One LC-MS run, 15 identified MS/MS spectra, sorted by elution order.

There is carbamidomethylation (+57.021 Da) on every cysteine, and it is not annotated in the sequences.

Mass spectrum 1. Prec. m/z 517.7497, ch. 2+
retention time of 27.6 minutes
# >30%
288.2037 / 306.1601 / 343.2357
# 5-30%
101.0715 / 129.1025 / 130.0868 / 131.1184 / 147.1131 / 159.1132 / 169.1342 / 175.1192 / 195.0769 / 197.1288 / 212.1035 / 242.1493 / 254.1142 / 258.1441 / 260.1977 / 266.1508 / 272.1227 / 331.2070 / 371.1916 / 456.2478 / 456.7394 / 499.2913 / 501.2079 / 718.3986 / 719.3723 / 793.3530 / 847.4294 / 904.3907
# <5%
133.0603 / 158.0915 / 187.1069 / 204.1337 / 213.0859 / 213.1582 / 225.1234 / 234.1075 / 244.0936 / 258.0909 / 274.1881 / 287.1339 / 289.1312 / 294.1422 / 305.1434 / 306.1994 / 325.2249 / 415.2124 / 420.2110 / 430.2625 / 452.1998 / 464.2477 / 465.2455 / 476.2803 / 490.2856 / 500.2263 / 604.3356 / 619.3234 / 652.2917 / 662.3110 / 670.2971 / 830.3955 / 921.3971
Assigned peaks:
147.1131 y1 +K
204.1337 y2 +G
420.2110 y4 +SE
662.3110 y6 +NQ
793.3530 y7 +M
921.3971 y8 +Q
242.1493 b2 +IQ
129.1025 y1-H2O
130.0868 y1-NH3
187.1069 y2-NH3
904.3907 y8-NH3
452.1998 y8-H2O²⁺
225.1234 b2-NH3
101.0715 imm(Q)
Proposed sequence: IQMNQSEGK 0.90
Mods: none
Order not fixed by the main ion series: N4-Q5, S6-E7

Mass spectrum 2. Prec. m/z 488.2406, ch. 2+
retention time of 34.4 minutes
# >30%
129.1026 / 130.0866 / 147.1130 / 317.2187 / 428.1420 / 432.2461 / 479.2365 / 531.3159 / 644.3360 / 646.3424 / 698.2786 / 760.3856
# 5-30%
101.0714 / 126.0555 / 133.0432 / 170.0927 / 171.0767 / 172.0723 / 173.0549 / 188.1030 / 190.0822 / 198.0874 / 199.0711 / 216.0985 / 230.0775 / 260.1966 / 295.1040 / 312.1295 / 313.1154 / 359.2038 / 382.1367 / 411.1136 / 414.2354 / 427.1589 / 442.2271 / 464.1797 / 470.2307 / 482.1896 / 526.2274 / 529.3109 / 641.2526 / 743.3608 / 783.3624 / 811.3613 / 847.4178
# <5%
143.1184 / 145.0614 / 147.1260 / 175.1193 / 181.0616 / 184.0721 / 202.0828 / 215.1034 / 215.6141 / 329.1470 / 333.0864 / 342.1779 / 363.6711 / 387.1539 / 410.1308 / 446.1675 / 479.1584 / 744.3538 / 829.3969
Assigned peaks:
147.1130 y1 +K
260.1966 y2 +L
317.2187 y3 +G
432.2461 y4 +D
531.3159 y5 +V
646.3424 y6 +D
760.3856 y7 +N
847.4178 y8 +S
216.0985 b2 +QS
129.1026 y1-H2O
130.0866 y1-NH3
414.2354 y4-H2O
743.3608 y7-NH3
198.0874 b2-H2O
199.0711 b2-NH3
312.1295 b3-H2O
313.1154 b3-NH3
427.1589 b4-H2O
428.1420 b4-NH3
526.2274 b5-H2O
641.2526 b6-H2O
698.2786 b7-H2O
811.3613 b8-H2O
101.0714 a1
188.1030 a2
479.2365 precursor-H2O²⁺
145.0614 int DG-CO
173.0549 int DG
184.0721 int SN-H2O
202.0828 int SN
215.1034 int DV
230.0775 int ND
329.1470 int NDV
387.1539 int DVDG
Proposed sequence: QSNDVDGLK 0.99
Mods: none
Order not fixed by the main ion series: none

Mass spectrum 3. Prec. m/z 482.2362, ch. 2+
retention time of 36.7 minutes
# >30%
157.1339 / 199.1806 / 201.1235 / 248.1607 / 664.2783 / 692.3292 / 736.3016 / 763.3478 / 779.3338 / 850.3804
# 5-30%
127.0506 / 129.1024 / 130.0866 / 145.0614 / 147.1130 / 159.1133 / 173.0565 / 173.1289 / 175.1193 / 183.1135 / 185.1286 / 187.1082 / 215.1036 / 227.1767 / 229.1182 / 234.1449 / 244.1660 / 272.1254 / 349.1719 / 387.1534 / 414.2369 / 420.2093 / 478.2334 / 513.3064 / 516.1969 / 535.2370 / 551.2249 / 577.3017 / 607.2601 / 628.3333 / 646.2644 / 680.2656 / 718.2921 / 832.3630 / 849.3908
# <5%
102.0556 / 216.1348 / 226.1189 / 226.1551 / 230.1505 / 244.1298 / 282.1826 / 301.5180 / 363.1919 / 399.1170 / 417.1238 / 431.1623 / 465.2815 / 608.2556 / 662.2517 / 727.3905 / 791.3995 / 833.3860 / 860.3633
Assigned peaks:
147.1130 y1 +K
248.1607 y2 +T
363.1919 y3 +D
420.2093 y4 +G
535.2370 y5 +D
664.2783 y6 +E
763.3478 y7 +V
850.3804 y8 +S
201.1235 b2 +IS
129.1024 y1-H2O
130.0866 y1-NH3
230.1505 y2-H2O
646.2644 y6-H2O
832.3630 y8-H2O
183.1135 b2-H2O
282.1826 b3-H2O
173.1289 a2
417.1238 int EDGD
102.0556 imm(E)
Proposed sequence: ISVEDGDTK 0.99
Mods: none
Order not fixed by the main ion series: none

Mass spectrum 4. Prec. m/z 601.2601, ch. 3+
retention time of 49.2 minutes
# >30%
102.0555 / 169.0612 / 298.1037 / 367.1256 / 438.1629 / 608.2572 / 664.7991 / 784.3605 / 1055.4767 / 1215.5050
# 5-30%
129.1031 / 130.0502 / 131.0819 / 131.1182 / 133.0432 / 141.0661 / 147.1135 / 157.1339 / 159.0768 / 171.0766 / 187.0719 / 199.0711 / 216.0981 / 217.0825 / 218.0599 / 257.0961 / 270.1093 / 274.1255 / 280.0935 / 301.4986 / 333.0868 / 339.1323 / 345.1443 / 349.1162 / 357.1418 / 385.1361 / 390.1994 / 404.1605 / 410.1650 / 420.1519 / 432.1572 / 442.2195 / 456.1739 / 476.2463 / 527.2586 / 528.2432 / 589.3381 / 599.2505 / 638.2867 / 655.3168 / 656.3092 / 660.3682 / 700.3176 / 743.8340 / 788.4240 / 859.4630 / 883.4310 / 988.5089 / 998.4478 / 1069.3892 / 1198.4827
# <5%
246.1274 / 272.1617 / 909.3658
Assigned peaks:
147.1135 y1 +K
390.1994 y3 +NE
527.2586 y4 +H
655.3168 y5 +Q
784.3605 y6 +E
883.4310 y7 +V
442.2195 y7²⁺
998.4478 y8 +D
1055.4767 y9 +G
528.2432 y9²⁺
1215.5050 y10 +C
608.2572 y10²⁺
664.7991 y11²⁺ +I
700.3176 y12²⁺ +A
743.8340 y13²⁺ +S
187.0719 b2 +EG
129.1031 y1-H2O
638.2867 y5-NH3
1198.4827 y10-NH3
599.2505 y10-H2O²⁺
169.0612 b2-H2O
298.1037 b3-H2O
385.1361 b4-H2O
456.1739 b5-H2O
102.0555 a1
159.0768 a2
199.0711 int ES-H2O
217.0825 int ES
218.0599 int CG
272.1617 int SAI
333.0868 int CGD
432.1572 int CGDV
133.0432 imm(C(cam))
Proposed sequence: EGESAICGDVEQHNEK 0.99
Mods: only the fixed ones
Order not fixed by the main ion series: E1-G2, N14-E15

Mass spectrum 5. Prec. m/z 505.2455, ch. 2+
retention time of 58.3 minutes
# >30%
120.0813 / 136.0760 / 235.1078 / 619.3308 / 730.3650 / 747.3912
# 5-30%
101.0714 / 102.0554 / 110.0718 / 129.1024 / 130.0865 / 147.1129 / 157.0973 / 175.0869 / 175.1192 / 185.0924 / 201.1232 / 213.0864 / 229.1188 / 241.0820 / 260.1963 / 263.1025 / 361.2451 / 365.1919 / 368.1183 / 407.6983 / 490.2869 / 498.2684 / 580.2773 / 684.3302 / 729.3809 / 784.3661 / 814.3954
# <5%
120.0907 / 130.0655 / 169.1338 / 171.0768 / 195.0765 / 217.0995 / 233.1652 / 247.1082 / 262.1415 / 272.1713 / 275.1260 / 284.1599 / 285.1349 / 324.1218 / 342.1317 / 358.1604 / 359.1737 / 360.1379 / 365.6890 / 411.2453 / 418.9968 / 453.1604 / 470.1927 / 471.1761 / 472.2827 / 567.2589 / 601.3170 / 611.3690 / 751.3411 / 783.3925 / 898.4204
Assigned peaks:
147.1129 y1 +K
260.1963 y2 +I
361.2451 y3 +T
490.2869 y4 +E
619.3308 y5 +E
747.3912 y6 +Q
263.1025 b2 +DF
129.1024 y1-H2O
130.0865 y1-NH3
601.3170 y5-H2O
729.3809 y6-H2O
730.3650 y6-NH3
365.1919 y6-H2O²⁺
365.6890 y6-NH3²⁺
235.1078 a2
342.1317 int EET-H2O
360.1379 int EET
101.0714 imm(Q)
102.0554 imm(E)
120.0813 imm(F)
Proposed sequence: DFQEETIK 0.99
Mods: none
Order not fixed by the main ion series: D1-F2

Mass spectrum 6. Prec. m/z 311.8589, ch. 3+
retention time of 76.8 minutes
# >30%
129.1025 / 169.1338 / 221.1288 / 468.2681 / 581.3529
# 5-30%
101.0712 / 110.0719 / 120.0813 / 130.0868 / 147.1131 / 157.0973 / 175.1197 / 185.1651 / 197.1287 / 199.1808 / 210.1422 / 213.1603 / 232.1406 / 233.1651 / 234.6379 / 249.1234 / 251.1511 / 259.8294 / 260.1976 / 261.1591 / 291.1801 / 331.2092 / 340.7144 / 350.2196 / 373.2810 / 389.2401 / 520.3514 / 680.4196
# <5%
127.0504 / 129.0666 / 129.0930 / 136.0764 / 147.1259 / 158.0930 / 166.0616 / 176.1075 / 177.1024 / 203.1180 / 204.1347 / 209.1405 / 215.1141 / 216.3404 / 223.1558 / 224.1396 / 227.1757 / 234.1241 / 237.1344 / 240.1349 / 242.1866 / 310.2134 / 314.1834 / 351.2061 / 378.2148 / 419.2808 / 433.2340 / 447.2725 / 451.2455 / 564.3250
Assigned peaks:
175.1197 y1 +R
232.1406 y2 +G
331.2092 y3 +V
468.2681 y4 +H
234.6379 y4²⁺
581.3529 y5 +L
291.1801 y5²⁺
680.4196 y6 +V
340.7144 y6²⁺
389.2401 y7²⁺ +P
259.8294 y7³⁺
157.0973 b2 +GV
158.0930 y1-NH3
215.1141 y2-NH3
314.1834 y3-NH3
451.2455 y4-NH3
564.3250 y5-NH3
129.1025 a2
169.1338 int VP-CO
185.1651 int VL-CO
197.1287 int VP
209.1405 int HV-CO
213.1603 int VL
223.1558 int LH-CO
237.1344 int HV
251.1511 int LH
310.2134 int PVL
350.2196 int VLH
447.2725 int PVLH
110.0719 imm(H)
Proposed sequence: GVPVLHVGR 0.99
Mods: none
Order not fixed by the main ion series: G1-V2

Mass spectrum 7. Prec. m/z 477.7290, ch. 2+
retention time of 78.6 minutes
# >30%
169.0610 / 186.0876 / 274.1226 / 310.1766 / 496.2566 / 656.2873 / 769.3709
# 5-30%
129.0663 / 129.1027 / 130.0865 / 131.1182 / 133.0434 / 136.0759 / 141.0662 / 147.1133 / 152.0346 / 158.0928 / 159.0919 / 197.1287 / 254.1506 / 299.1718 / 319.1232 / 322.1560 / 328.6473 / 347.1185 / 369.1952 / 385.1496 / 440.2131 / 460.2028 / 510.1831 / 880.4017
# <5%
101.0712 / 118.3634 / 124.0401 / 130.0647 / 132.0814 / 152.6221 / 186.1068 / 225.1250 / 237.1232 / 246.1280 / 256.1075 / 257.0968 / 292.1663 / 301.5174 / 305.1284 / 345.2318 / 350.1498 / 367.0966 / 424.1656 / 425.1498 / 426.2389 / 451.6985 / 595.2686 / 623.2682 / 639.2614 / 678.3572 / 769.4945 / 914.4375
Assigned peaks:
147.1133 y1 +K
310.1766 y2 +Y
496.2566 y3 +W
656.2873 y4 +C
328.6473 y4²⁺
769.3709 y5 +L
186.0876 b2 +GQ
299.1718 b3 +L
129.1027 y1-H2O
130.0865 y1-NH3
292.1663 y2-H2O
639.2614 y4-NH3
880.4017 y6-NH3
169.0610 b2-NH3
158.0928 a2
246.1280 int LC-CO
274.1226 int LC
319.1232 int CW-CO
322.1560 int WY-CO
347.1185 int CW
350.1498 int WY
460.2028 int LCW
510.1831 int CWY
623.2682 int LCWY
101.0712 imm(Q)
133.0434 imm(C(cam))
136.0759 imm(Y)
159.0919 imm(W)
Proposed sequence: GQLCWYK 0.95
Mods: only the fixed ones
Order not fixed by the main ion series: G1-Q2

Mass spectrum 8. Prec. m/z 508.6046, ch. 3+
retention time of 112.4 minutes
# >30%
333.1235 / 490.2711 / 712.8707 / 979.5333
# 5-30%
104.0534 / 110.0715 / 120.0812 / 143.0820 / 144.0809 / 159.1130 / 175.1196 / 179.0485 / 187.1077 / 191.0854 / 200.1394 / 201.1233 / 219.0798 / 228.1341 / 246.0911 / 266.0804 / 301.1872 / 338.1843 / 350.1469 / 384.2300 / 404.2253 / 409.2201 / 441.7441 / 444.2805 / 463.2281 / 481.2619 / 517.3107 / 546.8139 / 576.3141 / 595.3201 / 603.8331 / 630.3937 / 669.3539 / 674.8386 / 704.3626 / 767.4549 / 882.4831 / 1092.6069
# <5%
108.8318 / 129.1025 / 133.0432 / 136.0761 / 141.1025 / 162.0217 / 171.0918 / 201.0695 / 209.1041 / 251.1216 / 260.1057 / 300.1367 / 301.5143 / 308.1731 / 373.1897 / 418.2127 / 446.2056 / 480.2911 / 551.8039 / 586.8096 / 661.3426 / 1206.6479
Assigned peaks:
175.1196 y1 +R
404.2253 y3 +TQ
517.3107 y4 +I
630.3937 y5 +I
767.4549 y6 +H
384.2300 y6²⁺
882.4831 y7 +D
441.7441 y7²⁺
979.5333 y8 +P
490.2711 y8²⁺
1092.6069 y9 +L
546.8139 y9²⁺
603.8331 y10²⁺ +N
669.3539 y11²⁺ +M
712.8707 y12²⁺ +S
187.1077 b2 +VS
481.2619 y8-H2O²⁺
595.3201 y10-NH3²⁺
704.3626 y12-NH3²⁺
300.1367 b3-H2O
159.1130 a2
191.0854 int SM-CO
200.1394 int NL-CO
201.0695 int SM-H2O
219.0798 int SM
228.1341 int NL
246.0911 int MN
333.1235 int SMN
350.1469 int PDH
446.2056 int SMNL
463.2281 int LPDH
576.3141 int PDHII
104.0534 imm(M)
110.0715 imm(H)
Proposed sequence: VSMNLPDHIITQR 0.99
Mods: none
Order not fixed by the main ion series: T11-Q12

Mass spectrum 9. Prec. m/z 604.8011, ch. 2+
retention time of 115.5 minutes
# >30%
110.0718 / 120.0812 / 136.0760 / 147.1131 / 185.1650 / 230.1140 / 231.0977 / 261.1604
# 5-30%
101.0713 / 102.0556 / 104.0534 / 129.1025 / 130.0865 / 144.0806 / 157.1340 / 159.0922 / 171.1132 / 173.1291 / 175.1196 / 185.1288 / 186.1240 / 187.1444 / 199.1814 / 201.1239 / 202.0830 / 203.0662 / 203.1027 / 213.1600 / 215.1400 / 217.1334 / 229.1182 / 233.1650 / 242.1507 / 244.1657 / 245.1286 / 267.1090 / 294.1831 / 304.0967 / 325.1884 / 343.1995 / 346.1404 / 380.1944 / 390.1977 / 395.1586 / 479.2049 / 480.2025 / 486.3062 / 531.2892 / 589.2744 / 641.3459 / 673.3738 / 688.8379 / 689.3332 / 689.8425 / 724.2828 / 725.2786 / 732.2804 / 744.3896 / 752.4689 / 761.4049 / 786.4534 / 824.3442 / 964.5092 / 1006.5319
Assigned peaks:
147.1131 y1 +K
294.1831 y2 +F
673.3738 y5 +EHI
786.4534 y6 +L
1006.5319 y8 +GY
203.0662 b2 +SD
129.1025 y1-H2O
130.0865 y1-NH3
380.1944 int LEH
102.0556 imm(E)
110.0718 imm(H)
120.0812 imm(F)
136.0760 imm(Y)
Proposed sequence: SDGYLEHIFK 0.98
Mods: none
Order not fixed by the main ion series: S1-D2, G3-Y4, E6-I8

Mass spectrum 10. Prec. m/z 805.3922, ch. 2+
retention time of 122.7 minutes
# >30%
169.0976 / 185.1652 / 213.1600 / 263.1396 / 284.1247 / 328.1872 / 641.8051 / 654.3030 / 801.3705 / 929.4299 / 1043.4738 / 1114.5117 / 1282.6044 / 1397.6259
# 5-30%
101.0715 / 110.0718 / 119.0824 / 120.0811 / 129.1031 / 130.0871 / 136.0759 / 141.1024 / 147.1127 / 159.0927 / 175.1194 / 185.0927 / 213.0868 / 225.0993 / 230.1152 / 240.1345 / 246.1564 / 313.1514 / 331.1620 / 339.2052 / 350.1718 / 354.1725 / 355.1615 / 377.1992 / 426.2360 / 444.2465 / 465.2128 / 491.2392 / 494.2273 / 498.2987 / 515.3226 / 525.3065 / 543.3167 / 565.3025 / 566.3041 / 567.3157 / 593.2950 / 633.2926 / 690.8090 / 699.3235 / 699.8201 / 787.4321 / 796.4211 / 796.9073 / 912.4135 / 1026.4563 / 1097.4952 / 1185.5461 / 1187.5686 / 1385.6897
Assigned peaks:
175.1194 y1 +R
246.1564 y2 +A
377.1992 y3 +M
491.2392 y4 +N
654.3030 y5 +Y
801.3705 y6 +F
929.4299 y7 +Q
1043.4738 y8 +N
1114.5117 y9 +A
1185.5461 y10 +A
1282.6044 y11 +P
641.8051 y11²⁺
1397.6259 y12 +D
699.3235 y12²⁺
213.1600 b2 +VL
328.1872 b3 +D
567.3157 b6 +PAA
912.4135 y7-NH3
1026.4563 y8-NH3
1097.4952 y9-NH3
633.2926 y11-NH3²⁺
690.8090 y12-NH3²⁺
185.1652 a2
141.1024 int PA-CO
169.0976 int PA
185.0927 int DP-CO
213.0868 int DP
240.1345 int PAA
284.1247 int DPA
355.1615 int DPAA
101.0715 imm(Q)
120.0811 imm(F)
136.0759 imm(Y)
699.8201 y12²⁺+i
Proposed sequence: VLDPAANQFYNMAR 0.99
Mods: none
Order not fixed by the main ion series: V1-L2

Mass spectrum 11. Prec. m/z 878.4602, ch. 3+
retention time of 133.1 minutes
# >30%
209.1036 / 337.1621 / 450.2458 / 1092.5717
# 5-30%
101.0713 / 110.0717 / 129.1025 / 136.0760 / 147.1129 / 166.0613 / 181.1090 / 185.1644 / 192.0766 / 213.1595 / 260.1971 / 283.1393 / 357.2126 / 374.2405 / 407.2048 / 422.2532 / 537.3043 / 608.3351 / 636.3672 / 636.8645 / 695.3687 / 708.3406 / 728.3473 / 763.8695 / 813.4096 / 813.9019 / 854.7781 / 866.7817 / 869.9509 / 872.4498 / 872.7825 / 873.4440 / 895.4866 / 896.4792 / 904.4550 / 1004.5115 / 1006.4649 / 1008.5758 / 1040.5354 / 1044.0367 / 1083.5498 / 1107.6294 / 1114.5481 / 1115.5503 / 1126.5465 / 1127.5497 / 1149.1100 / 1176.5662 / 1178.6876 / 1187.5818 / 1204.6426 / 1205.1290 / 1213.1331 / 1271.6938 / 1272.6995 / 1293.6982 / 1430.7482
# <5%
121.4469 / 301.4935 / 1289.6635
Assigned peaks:
147.1129 y1 +K
260.1971 y2 +I
374.2405 y3 +N
537.3043 y4 +Y
608.3351 y5 +A
695.3687 y6 +S
895.4866 y8 +SL
1008.5758 y9 +I
1107.6294 y10 +V
1178.6876 y11 +A
1293.6982 y12 +D
1430.7482 y13 +H
1044.0367 y19²⁺
1092.5717 y20²⁺ +P
1149.1100 y21²⁺ +L
1213.1331 y22²⁺ +Q
854.7781 y23³⁺ +H
209.1036 b2 +AH
337.1621 b3 +Q
450.2458 b4 +L
728.3473 b13²⁺
763.8695 b14²⁺ +A
813.4096 b15²⁺ +V
869.9509 b16²⁺ +I
1187.5818 b22²⁺
129.1025 y1-H2O
357.2126 y3-NH3
1083.5498 y20-H2O²⁺
1204.6426 y22-NH3²⁺
904.4550 b17-H2O²⁺
1004.5115 b19-H2O²⁺
1040.5354 b20-NH3²⁺
181.1090 a2
422.2532 a4
872.4498 precursor-H2O³⁺
872.7825 precursor-NH3³⁺
185.1644 int VI-CO
213.1595 int VI
283.1393 int PGQ
101.0713 imm(Q)
110.0717 imm(H)
136.0760 imm(Y)
Proposed sequence: AHQLPGQLTQEHDAVISLSAYNIK 0.99
Mods: none
Order not fixed by the main ion series: G6-E11, S17-L18

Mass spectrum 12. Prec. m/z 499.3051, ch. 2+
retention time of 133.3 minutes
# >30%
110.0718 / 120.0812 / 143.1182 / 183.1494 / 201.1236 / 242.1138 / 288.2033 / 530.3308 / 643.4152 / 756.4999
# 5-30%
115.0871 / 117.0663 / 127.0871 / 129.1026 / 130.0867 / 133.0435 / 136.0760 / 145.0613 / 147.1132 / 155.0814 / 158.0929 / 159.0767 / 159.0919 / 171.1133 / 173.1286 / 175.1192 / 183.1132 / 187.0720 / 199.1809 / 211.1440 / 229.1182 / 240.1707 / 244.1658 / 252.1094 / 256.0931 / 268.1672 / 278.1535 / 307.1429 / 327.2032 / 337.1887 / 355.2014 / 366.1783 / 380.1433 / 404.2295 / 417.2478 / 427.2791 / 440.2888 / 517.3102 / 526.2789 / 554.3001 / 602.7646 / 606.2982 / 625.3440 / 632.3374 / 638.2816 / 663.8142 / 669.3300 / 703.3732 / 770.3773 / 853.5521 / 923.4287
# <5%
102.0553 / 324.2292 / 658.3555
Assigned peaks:
175.1192 y1 +R
288.2033 y2 +L
417.2478 y3 +E
530.3308 y4 +I
643.4152 y5 +L
756.4999 y6 +L
853.5521 y7 +P
427.2791 y7²⁺
145.0613 b2 +SG
242.1138 b3 +P
355.2014 b4 +L
158.0929 y1-NH3
337.1887 b4-H2O
117.0663 a2
327.2032 a4
268.1672 int GPL
324.2292 int PLL
102.0553 imm(E)
Proposed sequence: SGPLLIELR 0.99
Mods: none
Order not fixed by the main ion series: S1-G2

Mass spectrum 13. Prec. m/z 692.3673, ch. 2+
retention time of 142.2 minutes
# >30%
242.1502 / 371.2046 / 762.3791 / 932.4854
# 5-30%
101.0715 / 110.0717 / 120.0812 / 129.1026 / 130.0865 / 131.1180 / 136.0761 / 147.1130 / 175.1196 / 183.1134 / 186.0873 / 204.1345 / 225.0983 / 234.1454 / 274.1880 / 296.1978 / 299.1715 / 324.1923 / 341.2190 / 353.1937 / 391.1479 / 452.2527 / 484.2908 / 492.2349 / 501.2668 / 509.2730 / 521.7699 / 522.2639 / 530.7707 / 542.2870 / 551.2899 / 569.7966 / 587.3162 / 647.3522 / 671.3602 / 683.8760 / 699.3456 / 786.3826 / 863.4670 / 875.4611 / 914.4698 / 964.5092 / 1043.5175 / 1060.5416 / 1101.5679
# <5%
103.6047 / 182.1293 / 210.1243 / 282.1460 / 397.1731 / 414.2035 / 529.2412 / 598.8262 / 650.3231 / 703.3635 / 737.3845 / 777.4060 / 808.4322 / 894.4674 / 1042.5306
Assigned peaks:
147.1130 y1 +K
234.1454 y2 +S
371.2046 y3 +H
484.2908 y4 +L
647.3522 y5 +Y
762.3791 y6 +D
875.4611 y7 +L
932.4854 y8 +G
1060.5416 y9 +Q
530.7707 y9²⁺
587.3162 y10²⁺ +L
324.1923 b3 +(-17.03)-QVL
452.2527 b4 +Q
509.2730 b5 +G
737.3845 b7 +LD
129.1026 y1-H2O
130.0865 y1-NH3
353.1937 y3-H2O
914.4698 y8-H2O
1042.5306 y9-H2O
1043.5175 y9-NH3
521.7699 y9-H2O²⁺
522.2639 y9-NH3²⁺
183.1134 a2
296.1978 a3
186.0873 int QG
225.0983 int HS
242.1502 int LQ
299.1715 int LQG
341.2190 int VLQ
529.2412 int DYLH
101.0715 imm(Q)
110.0717 imm(H)
136.0761 imm(Y)
Proposed sequence: (-17.03)-QVLQGLDYLHSK 0.99
Mods: cyclisation to pyroglutamate on the N-terminus
Order not fixed by the main ion series: Q1-V2

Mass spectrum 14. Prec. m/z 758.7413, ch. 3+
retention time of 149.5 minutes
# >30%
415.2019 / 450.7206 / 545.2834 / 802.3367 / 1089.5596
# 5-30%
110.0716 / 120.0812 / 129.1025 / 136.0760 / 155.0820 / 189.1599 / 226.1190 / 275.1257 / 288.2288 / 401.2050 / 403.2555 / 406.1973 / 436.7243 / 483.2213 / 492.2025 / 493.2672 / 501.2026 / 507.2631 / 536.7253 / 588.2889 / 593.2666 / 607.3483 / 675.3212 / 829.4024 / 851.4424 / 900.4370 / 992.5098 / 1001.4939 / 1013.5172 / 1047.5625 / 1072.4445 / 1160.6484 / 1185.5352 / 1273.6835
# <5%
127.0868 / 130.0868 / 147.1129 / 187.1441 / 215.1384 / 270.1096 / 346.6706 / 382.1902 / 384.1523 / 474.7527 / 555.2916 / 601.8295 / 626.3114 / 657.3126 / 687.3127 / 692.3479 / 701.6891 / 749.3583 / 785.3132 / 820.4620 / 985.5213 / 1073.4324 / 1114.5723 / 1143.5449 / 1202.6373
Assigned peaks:
147.1129 y1 +K
829.4024 y7
415.2019 y7²⁺
900.4370 y8 +A
450.7206 y8²⁺
1001.4939 y9 +T
1114.5723 y10 +I
851.4424 b8
474.7527 b9²⁺ +P
1047.5625 b10 +V
1160.6484 b11 +L
129.1025 y1-H2O
130.0868 y1-NH3
406.1973 y7-H2O²⁺
382.1902 int FHP
110.0716 imm(H)
120.0812 imm(F)
Proposed sequence: GLAFHPVEPVLITASEDHTLK 0.90
Mods: none
Order not fixed by the main ion series: G1-E8, S15-L20

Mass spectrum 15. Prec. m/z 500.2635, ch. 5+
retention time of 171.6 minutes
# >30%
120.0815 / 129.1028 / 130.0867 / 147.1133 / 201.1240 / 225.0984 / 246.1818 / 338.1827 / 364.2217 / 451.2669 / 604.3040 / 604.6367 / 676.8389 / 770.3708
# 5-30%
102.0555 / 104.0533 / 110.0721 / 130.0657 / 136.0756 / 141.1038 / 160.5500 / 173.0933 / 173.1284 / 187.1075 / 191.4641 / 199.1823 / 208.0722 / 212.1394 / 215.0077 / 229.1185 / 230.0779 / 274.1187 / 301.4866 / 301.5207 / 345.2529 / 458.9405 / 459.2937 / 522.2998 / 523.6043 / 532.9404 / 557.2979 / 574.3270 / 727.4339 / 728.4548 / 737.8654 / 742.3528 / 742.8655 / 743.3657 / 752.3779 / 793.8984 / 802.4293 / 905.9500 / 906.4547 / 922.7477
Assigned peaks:
147.1133 y1 +K
246.1818 y2 +V
345.2529 y3 +V
173.1284 y3²⁺
459.2937 y4 +N
574.3270 y5 +D
802.4293 y7 +DL
225.0984 b2 +SH
338.1827 b3 +I
451.2669 b4 +I
522.2998 b5 +A
676.8389 b12²⁺
742.3528 b13²⁺ +M
532.9404 b14³⁺ +I
905.9500 b16²⁺ +VD
604.3040 b16³⁺
129.1028 y1-H2O
130.0867 y1-NH3
557.2979 y5-NH3
201.1240 int DL-CO
229.1185 int DL
230.0779 int DN
102.0555 imm(E)
104.0533 imm(M)
110.0721 imm(H)
604.6367 b16³⁺+i
Proposed sequence: SHIIAAEENLHHMIVDLDNVVK 0.99
Mods: none
Order not fixed by the main ion series: S1-H2, A6-H12

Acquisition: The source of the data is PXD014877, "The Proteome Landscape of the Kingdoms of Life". Experimental condition: organism: Gallus gallus; fraction: high-pH fraction 7. Digested with trypsin. Peptides were fragmented with HCD and the spectra were recorded on Q Exactive.